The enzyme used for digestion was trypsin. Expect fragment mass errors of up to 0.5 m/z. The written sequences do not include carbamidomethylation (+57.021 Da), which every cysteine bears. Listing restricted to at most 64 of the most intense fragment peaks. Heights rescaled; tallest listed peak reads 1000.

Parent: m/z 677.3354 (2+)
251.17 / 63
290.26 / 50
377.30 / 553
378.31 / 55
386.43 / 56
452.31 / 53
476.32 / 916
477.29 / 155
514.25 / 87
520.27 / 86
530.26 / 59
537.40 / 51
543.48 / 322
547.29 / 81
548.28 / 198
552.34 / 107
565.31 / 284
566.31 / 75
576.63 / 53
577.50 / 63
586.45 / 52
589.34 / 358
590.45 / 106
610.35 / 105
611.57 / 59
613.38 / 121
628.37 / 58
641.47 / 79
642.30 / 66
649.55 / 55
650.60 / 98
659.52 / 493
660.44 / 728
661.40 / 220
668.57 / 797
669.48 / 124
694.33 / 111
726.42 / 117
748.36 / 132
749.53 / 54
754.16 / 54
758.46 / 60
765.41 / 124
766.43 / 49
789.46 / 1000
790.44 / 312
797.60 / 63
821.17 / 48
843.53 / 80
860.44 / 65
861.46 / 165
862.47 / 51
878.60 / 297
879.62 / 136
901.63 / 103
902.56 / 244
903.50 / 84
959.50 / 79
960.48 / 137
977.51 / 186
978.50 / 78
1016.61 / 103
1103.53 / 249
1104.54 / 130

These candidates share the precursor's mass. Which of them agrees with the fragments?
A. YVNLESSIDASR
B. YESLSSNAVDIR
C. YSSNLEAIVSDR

Answer: C
Matched ions (b and y): 2 for A, 1 for B and 17 for C.

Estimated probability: 0.99
Fragment matches:
b2: 251.17
y2: 290.26
y3: 377.30
y3 iso1: 378.31
b4: 452.31
y4: 476.32
y4 iso1: 477.29
a5: 537.40
y10-H2O^2: 543.48
b5-H2O: 547.29
b5-NH3: 548.28
y10^2: 552.34
b5: 565.31
b5 iso1: 566.31
y5: 589.34
y5 iso1: 590.45
y6: 660.44
y6 iso1: 661.40
precursor-H2O^2: 668.57
b6: 694.33
b7-NH3: 748.36
b7-NH3 iso1: 749.53
b7: 765.41
b7 iso1: 766.43
y7: 789.46
y7 iso1: 790.44
b8-H2O: 860.44
b8-NH3: 861.46
b8-NH3 iso1: 862.47
b8: 878.60
b8 iso1: 879.62
y8: 902.56
y8 iso1: 903.50
b9-H2O: 959.50
b9-NH3: 960.48
b9: 977.51
b9 iso1: 978.50
y9: 1016.61
y10: 1103.53
y10 iso1: 1104.54